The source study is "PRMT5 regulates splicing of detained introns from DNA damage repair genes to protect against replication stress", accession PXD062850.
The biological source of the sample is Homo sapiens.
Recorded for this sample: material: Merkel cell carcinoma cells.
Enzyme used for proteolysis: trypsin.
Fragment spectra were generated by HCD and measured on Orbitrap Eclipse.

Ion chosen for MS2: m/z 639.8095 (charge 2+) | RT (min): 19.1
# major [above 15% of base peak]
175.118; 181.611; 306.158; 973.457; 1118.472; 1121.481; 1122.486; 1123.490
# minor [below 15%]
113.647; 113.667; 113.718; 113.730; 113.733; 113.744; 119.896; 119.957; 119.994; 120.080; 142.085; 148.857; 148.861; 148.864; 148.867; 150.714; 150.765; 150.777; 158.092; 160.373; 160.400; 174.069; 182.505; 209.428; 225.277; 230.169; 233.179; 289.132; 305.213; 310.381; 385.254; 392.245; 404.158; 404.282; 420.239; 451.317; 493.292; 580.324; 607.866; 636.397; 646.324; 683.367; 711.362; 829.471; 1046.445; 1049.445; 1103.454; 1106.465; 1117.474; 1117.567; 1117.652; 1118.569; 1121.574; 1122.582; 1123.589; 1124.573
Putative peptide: [TMTpro]-STSMFDMR (highly likely)
Mods: a TMTpro tag on the N-terminus | Chemical formula: C47[13C]7H88N12[15N]2O17S2 | Theoretical neutral mass: 1277.6069 Da | Intensity explained: 42% | Cleavages seen: 6 of 7 | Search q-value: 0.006 | Species: Homo sapiens | Observed mass: 1277.604 Da | Residues whose order the peaks leave open: F5-D6
Fragment matches: immonium F (120.080), y1-NH3 (158.092), y1 (175.118), y2-NH3 (289.132), whole tag (305.213), y2 (306.158), b1 (392.245), y3-NH3 (404.158), b2 (493.292), b3 (580.324), a4 (683.367), b4 (711.362), b6 (973.457)